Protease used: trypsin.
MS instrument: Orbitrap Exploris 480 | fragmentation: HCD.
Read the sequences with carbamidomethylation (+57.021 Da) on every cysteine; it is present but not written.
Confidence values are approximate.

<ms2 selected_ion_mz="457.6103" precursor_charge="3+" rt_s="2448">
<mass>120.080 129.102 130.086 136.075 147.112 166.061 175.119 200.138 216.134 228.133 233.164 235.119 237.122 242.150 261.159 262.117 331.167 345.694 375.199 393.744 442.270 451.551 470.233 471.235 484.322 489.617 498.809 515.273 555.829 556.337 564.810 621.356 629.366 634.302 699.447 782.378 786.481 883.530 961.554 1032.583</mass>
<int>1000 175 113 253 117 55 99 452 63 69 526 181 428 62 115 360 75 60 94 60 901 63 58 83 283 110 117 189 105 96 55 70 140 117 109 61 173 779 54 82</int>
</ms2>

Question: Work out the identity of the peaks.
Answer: 175.119: y1 +R; 484.322: y4 +PVL; 699.447: y6 +SK; 786.481: y7 +S; 393.744: y7++; 883.530: y8 +P; 442.270: y8++; 498.809: y9++ +L; 555.829: y10++ +N; 629.366: y11++ +F; 261.159: b2 +LF; 375.199: b3 +N; 233.164: a2; 200.138: internal-NL-CO; 216.134: internal-SK; 228.133: internal-NL; 262.117: internal-FN; 120.080: immonium F

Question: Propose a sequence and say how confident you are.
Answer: LFNLPSSKPVLR
Assignment confidence: 0.99

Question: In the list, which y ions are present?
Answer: y1, y4, y6, y7, y8, y9, y10 and y11.

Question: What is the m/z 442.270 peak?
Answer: m/z 442.270 is y8++: the last 8 residues (PSSKPVLR), charge 2+.